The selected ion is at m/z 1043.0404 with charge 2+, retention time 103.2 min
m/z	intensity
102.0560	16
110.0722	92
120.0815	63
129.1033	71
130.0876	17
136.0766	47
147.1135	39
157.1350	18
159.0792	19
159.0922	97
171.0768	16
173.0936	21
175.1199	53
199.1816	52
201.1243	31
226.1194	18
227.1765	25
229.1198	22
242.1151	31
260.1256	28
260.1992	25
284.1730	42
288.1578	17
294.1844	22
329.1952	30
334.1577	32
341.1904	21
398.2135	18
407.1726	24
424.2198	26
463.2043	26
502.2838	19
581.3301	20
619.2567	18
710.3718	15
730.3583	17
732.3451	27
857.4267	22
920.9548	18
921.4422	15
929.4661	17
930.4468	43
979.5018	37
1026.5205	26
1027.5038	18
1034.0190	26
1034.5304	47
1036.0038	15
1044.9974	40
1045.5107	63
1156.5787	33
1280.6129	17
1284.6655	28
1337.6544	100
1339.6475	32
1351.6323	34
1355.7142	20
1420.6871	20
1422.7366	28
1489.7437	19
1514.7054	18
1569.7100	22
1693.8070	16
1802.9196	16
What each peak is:
m/z 102.0560: imm E
m/z 110.0722: imm H
m/z 129.1033: y_1-H2O
m/z 130.0876: y_1-NH3
m/z 147.1135: y_1
m/z 199.1816: a_2
m/z 227.1765: b_2
m/z 284.1730: y_2
m/z 288.1578: ISS internal
m/z 398.2135: y_3
m/z 730.3583: b_7
m/z 857.4267: y_7
m/z 920.9548: y_17-H2O^2
m/z 921.4422: y_17-NH3^2
m/z 1026.5205: b_10-H2O
m/z 1027.5038: b_10-NH3
m/z 1034.0190: p-H2O^2
m/z 1034.5304: p-NH3^2
m/z 1156.5787: y_10
m/z 1284.6655: y_11
m/z 1355.7142: y_12
Putative IDs:
#1 LISSAEEAKDLASQMLNHK | 90%
Modified residues: none; Molecular formula: C88H149N25O31S; Error: +4.3 ppm; Backbone bonds with an ion: 8 of 18; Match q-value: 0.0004; Protein match: Succinate--CoA ligase [ADP-forming] subunit beta, mitochondrial (LSC2, A0A1D8PTB5); Residues: 88-106; Protein's organism: Candida albicans; Measured neutral mass: 2084.066 Da; Order not shown by the fragments: S3-E7, D10-A12, S13-L16

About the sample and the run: Organism(s): Candida albicans. The study examines how loss of the main mitochondrial RNA-degrading complex (mtEXO) changes the mitochondrial proteome of Candida albicans. Proteins from mitochondria isolated from mutant and control strains were compared by LC-MS/MS. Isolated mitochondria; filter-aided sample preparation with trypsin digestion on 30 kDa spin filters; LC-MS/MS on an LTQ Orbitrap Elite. Conditions of this sample: material: isolated mitochondria; extract: FASP trypsin digest. The digesting enzyme was trypsin. Spectra were acquired by HCD fragmentation; the instrument was LTQ Orbitrap Elite.